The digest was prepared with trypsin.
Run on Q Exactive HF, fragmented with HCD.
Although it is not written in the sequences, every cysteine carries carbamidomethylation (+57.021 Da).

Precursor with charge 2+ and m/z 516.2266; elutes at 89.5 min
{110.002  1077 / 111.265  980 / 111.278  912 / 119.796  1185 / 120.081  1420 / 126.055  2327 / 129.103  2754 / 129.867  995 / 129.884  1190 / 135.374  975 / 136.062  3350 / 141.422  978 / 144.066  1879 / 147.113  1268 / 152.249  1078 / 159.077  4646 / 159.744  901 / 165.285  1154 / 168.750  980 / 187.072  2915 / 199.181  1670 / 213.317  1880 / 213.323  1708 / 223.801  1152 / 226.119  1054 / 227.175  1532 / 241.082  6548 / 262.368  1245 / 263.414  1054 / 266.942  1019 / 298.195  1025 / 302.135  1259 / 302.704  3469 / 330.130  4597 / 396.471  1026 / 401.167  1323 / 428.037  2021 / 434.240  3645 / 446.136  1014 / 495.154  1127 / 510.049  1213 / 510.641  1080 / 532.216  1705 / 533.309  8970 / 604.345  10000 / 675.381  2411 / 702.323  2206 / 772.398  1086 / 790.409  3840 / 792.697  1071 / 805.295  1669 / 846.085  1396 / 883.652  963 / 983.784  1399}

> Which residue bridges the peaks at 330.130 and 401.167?
Taking the difference yields 71.037, in agreement with alanine (A), residue mass 71.037.

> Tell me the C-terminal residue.
Lysine, symbol K.

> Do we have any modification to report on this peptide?
Yes. Present: acetylation on the N-terminus and phosphorylation on S6.

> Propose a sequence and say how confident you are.
  [+42.0106]-TDAAVS[+79.9663]FAK	99%

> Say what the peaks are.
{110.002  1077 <none> / 111.265  980 <none> / 111.278  912 <none> / 119.796  1185 <none> / 120.081  1420 <imm(F)> / 126.055  2327 <none> / 129.103  2754 <y1-18> / 129.867  995 <none> / 129.884  1190 <none> / 135.374  975 <none> / 136.062  3350 <none> / 141.422  978 <none> / 144.066  1879 <b1> / 147.113  1268 <y1> / 152.249  1078 <none> / 159.077  4646 <int(DA-28)> / 159.744  901 <none> / 165.285  1154 <none> / 168.750  980 <none> / 187.072  2915 <int(DA)> / 199.181  1670 <none> / 213.317  1880 <none> / 213.323  1708 <none> / 223.801  1152 <none> / 226.119  1054 <none> / 227.175  1532 <none> / 241.082  6548 <b2-18> / 262.368  1245 <none> / 263.414  1054 <none> / 266.942  1019 <none> / 298.195  1025 <none> / 302.135  1259 <a3> / 302.704  3469 <none> / 330.130  4597 <b3> / 396.471  1026 <none> / 401.167  1323 <b4> / 428.037  2021 <none> / 434.240  3645 <y4-98> / 446.136  1014 <none> / 495.154  1127 <none> / 510.049  1213 <none> / 510.641  1080 <none> / 532.216  1705 <y4> / 533.309  8970 <y5-98> / 604.345  10000 <y6-98> / 675.381  2411 <y7-98> / 702.323  2206 <y6> / 772.398  1086 <none> / 790.409  3840 <y8-98> / 792.697  1071 <none> / 805.295  1669 <none> / 846.085  1396 <none> / 883.652  963 <none> / 983.784  1399 <none>}

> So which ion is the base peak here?
That peak, m/z 604.345, is y6-98: the last 6 residues (AVSFAK), charge 1+ after loss of phosphoric acid.

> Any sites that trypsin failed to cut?
Zero missed sites.

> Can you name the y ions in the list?
y1, y4 and y6.

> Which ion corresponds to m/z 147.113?
m/z 147.113: y1, the last residue (K), charge 1+.